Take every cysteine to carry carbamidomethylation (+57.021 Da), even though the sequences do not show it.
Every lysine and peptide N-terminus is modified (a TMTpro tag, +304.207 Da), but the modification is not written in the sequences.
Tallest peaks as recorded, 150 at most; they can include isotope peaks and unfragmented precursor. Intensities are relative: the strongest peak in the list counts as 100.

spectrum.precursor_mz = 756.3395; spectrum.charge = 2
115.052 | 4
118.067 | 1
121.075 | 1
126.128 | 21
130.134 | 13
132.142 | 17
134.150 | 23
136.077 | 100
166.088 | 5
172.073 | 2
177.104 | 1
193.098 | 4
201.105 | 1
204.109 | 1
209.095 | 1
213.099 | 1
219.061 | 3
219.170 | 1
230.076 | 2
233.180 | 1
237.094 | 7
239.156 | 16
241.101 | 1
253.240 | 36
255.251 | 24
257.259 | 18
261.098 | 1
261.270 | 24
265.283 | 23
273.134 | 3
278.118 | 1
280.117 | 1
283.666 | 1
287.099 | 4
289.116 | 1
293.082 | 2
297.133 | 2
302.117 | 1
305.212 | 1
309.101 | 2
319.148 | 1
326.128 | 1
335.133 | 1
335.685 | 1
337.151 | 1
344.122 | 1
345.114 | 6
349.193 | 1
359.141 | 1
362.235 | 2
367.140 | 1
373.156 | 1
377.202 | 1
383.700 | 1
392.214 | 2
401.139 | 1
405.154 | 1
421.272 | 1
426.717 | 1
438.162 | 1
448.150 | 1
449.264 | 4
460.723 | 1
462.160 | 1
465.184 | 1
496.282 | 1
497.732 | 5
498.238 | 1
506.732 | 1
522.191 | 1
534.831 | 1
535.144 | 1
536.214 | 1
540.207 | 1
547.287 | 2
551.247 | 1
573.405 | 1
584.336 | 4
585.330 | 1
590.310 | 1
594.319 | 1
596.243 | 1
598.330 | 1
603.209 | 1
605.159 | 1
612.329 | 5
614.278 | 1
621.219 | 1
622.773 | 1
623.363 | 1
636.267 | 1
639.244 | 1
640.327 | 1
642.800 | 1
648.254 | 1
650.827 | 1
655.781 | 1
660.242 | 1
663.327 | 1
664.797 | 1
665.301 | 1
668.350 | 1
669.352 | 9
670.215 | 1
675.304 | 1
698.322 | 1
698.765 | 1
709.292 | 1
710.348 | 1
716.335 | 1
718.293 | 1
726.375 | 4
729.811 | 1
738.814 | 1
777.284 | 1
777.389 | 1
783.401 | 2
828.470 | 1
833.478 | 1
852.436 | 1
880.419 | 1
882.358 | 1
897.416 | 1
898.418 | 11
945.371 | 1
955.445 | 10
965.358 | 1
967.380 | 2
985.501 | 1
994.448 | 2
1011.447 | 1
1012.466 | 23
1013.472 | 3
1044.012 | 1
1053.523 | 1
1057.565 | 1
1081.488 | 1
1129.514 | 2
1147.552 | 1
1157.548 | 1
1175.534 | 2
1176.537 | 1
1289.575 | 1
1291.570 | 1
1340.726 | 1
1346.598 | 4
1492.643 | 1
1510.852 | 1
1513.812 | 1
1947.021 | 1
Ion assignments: 166.088 y1 | 337.151 y3 | 362.235 b1 | 449.264 b2 | 612.329 b3 | 669.352 b4 | 726.375 b5 | 783.401 b6 | 898.418 b7 | 955.445 b8 | 1012.466 b9 | 1175.534 b10 | 1289.575 b11 | 1346.598 b12 | 540.207 y5-NH3 | 594.319 b3-H2O | 880.419 b7-H2O | 994.448 b9-H2O | 421.272 a2 | 584.336 a3 | 172.073 int(NG) | 230.076 int(GGD) | 287.099 int(GGGD) | 335.133 int(GYN) | 136.077 imm(Y) | 305.212 intact tag | 126.128 tag reporter | 130.134 tag reporter | 132.142 tag reporter | 134.150 tag reporter | 1013.472 b9 iso1 | 1176.537 b10 iso1
Assignment: GSYGGGDGGYNGF, 99%
Mods: only the fixed ones
Formula: C60[13C]7H91N15[15N]2O23
Bond coverage: 12 of 12
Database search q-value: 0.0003
Neutral mass: 1510.664 Da
Order not fixed by the main ion series: none

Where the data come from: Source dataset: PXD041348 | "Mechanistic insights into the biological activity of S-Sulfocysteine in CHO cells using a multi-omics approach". Biological source: Cricetulus griseus. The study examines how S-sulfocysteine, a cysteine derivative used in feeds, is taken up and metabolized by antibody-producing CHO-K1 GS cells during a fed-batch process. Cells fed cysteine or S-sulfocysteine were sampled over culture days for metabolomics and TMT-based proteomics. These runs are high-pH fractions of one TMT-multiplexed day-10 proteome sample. Experimental condition: run type: fraction series; strain: CHO-K1 GS; material: cells; extract: tryptic peptides, high pH reversed-phase fraction; fraction: fraction 2. Cleavage enzyme: trypsin. Note that the instrument was timsTOF Pro.